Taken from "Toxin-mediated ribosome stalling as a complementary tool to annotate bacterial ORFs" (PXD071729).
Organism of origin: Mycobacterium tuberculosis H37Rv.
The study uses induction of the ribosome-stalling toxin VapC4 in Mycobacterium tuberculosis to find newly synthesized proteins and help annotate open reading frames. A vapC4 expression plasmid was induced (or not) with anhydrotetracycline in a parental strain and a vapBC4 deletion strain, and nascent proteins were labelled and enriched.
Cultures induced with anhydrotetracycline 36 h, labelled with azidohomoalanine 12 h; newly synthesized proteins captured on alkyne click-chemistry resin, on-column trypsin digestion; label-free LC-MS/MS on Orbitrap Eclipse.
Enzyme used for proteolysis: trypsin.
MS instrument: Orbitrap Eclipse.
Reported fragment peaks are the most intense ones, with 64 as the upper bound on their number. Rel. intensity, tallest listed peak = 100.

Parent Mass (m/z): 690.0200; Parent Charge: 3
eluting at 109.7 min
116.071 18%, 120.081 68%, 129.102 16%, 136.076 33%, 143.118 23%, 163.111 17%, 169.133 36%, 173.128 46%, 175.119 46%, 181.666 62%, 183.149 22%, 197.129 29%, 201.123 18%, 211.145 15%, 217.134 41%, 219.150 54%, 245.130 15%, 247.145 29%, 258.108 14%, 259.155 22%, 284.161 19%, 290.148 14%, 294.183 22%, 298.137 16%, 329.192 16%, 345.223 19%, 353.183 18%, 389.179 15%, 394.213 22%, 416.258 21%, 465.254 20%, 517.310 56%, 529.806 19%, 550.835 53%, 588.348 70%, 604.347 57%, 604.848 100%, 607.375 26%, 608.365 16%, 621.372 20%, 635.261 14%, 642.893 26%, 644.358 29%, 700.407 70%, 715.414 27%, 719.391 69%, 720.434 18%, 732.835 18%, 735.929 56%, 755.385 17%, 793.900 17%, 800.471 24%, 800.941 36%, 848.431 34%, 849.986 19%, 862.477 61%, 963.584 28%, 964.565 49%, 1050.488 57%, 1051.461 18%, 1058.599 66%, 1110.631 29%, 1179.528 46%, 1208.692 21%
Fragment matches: 175.119 (y1), 345.223 (y3), 416.258 (y4), 517.310 (y5), 259.155 (y5(2+)), 588.348 (y6), 719.391 (y7), 848.431 (y8), 1050.488 (y10), 1179.528 (y11), 247.145 (b2), 394.213 (b3), 465.254 (b4), 793.900 (y15-NH3(2+)), 219.150 (a2), 120.081 (imm F)
Match: FVFAPLTIESDEMATAVAR
Chance of being right: 99%
Close rivals: none found
PTMs: none
Formula: C93H146N22O29S
Intensity explained: 31%
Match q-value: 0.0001
From protein: Uncharacterized protein Rv2305 (Rv2305, P9WLD1)
Protein's organism: Mycobacterium tuberculosis
Order not shown by the fragments: F1-V2, P5-I8, S10-D11, V17-A18